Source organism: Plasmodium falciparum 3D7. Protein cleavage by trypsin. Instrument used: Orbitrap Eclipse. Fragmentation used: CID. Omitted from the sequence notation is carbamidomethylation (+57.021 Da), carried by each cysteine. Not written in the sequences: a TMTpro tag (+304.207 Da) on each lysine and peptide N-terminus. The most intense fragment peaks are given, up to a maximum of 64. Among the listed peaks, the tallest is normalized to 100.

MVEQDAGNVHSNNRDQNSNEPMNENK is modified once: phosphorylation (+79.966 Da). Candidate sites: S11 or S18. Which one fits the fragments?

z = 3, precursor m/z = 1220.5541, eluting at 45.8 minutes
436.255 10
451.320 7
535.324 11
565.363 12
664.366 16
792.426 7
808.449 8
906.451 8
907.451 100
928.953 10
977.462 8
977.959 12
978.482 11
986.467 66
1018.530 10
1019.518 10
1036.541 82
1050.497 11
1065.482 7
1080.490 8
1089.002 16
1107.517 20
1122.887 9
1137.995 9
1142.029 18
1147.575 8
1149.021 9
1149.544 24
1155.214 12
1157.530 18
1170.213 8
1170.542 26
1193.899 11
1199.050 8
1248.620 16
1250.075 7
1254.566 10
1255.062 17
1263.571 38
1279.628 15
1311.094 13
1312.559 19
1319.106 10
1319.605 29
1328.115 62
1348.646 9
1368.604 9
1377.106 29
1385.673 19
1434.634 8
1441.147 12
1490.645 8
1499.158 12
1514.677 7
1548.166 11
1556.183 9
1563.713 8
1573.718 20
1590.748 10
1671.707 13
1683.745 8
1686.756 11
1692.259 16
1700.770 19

Site: S18. Peptide: MVEQDAGNVHSNNRDQNS[+79.9663]NEPMNENK. The observation of b15++ at 986.467, b16++ at 1050.497 and b17++ at 1107.517 is consistent with S18 and inconsistent with S11.

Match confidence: 0.99
Marked peaks: 907.451 b5 | 1036.541 y6 | 986.467 b15++ | 1328.115 y21-H3PO4++ | 1263.571 b20-H3PO4++ | 1377.106 y21++ | 1149.544 b8 | 1107.517 b17++ | 1385.673 b10 | 1312.559 b20++ | 1157.530 y17-H3PO4++ | 1142.029 b18-H3PO4++ | 1248.620 b9 | 664.366 b3 | 1089.002 y16-H3PO4++ | 1279.628 y8 | 1671.707 y11-NH3 | 565.363 y2 | 1499.158 b24-H3PO4++ | 977.959 b15-NH3++ | 535.324 b2 | 978.482 b6 | 1050.497 b16++ | 436.255 b1 | 1018.530 y6-H2O | 928.953 b14++ | 1019.518 y6-NH3 | 1590.748 y11-H3PO4 | 1556.183 b25-H3PO4++ | 1348.646 y9-H3PO4 | 1137.995 y16++ | 1563.713 y25-H3PO4++ | 1147.575 y7-H2O | 808.449 y4 | 977.462 b15-H2O++ | 1199.050 b19-H3PO4++ | 792.426 b4 | 451.320 y1